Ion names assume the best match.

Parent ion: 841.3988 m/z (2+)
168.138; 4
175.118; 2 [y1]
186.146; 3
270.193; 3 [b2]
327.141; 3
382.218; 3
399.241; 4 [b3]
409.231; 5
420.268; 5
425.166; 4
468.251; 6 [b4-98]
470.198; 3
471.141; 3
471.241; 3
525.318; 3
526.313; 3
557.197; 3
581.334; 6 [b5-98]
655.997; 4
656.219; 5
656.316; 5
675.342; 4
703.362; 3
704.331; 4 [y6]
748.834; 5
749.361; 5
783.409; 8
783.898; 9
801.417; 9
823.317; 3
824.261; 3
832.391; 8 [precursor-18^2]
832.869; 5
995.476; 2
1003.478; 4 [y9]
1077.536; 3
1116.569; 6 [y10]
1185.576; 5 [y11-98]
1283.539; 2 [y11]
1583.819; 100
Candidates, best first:
  RLES(ph)IGLENTEANR | good, 90%
Formula: C65H113N22O28P
Precursor mass error: -0.1 ppm
Bond coverage: 6 of 13
Residues whose order the peaks leave open: R1-L2, G6-E8, N9-N13

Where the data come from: The sample: organism: Physcomitrella patens. Protease used: trypsin. Mass spectrometer used: TripleTOF 5600.